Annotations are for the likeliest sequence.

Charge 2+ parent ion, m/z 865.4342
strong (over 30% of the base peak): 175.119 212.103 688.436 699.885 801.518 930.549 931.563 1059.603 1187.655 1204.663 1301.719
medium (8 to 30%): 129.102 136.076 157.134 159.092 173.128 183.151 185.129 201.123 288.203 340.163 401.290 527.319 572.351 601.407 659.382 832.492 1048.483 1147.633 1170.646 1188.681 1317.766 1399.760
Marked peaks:
y1 +R	175.119
y2 +I	288.203
y3 +I	401.290
y5 +SL	601.407
y6 +S	688.436
y7 +L	801.518
y8 +E	930.549
y9 +E	1059.603
y10 +Q	1187.655
y11 +N	1301.719
y12++ +P	699.885
y10-NH3	1170.646
int(LS-CO)	173.128
int(LS)	201.123
int(PN)	212.103
int(PNQ)	340.163
Proposed sequence: EDSPNQEELSSLIIR, probability 99%
Elemental formula: C72H120N20O29; Theoretical neutral mass: 1728.8530 Da; Intensity explained: 68%; Bond coverage: 11 of 14; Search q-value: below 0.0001; Protein match: UDP-glucose:glycoprotein glucosyltransferase (A0A3Q7EQ66); Organism: Solanum lycopersicum; Measured neutral mass: 1728.854 Da; Residues whose order the peaks leave open: E1-S3, S11-L12

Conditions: Sampled organism(s): Solanum lycopersicum. Experimental condition: strain: Micro-Tom; material: stamens from 10 mm floral buds. Cleaved with trypsin. Data acquired on Q Exactive.